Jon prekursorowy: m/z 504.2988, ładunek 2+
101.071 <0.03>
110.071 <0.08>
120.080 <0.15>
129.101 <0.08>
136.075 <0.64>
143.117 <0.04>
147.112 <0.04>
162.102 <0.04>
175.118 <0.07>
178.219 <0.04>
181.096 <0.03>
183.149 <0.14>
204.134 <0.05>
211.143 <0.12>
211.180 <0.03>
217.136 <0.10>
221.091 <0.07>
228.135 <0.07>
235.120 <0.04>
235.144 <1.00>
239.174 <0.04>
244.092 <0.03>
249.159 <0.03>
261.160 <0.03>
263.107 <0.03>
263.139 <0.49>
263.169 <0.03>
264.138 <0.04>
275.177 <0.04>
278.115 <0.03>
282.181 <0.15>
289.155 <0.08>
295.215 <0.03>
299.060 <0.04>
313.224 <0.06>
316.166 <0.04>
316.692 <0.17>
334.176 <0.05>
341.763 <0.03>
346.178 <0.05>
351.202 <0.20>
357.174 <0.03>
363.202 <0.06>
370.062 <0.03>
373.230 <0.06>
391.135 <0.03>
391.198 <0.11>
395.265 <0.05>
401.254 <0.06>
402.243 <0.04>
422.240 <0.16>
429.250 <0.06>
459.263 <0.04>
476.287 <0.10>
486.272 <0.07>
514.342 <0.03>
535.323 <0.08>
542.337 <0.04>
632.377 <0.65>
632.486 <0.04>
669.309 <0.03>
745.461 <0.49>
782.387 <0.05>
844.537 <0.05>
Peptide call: YVLPLAFGK - 99%
Modifications: none; Calculated monoisotopic mass: 1006.5852 Da; Protein match: Solute carrier family 35 member E1 (SLC35E1, Q96K37); Taxon: Homo sapiens; Measured neutral mass: 1006.583 Da; Stretches of unproven order: Y1-V2
Peaks accounted for: immonium F = 120.080, y1-H2O = 129.101, immonium Y = 136.075, y1 = 147.112, int LP-CO = 183.149, y2 = 204.134, int LP = 211.143, a2 = 235.144, b2 = 263.139, int PLA = 282.181, y6²⁺ = 316.692, y3-NH3 = 334.176, y3 = 351.202, y7²⁺ = 373.230, int LPLA = 395.265, y4 = 422.240, int PLAF = 429.250, int PLAFG = 486.272, y5 = 535.323, y6 = 632.377, y7 = 745.461

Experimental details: Taxonomy: Homo sapiens. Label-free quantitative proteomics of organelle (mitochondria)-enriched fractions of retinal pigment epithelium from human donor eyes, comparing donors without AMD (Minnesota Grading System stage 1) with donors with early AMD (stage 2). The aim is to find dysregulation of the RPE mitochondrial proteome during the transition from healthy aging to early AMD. RPE pellets freeze/thawed, differential centrifugation to organelle-enriched fraction; surfactant cocktail extraction, precipitation, on-pellet tryptic digestion; nano-LC (65 cm C18, 180 min) Orbitrap Fusion Lumos DDA, HCD, 240k MS1 (IonStar label-free). Sample conditions: material: retinal pigment epithelium, organelle-enriched fraction; clinical group: no AMD (Minnesota Grading System stage 1). Digestion of the proteins employed trypsin. Mass spectrometer: Orbitrap Fusion Lumos.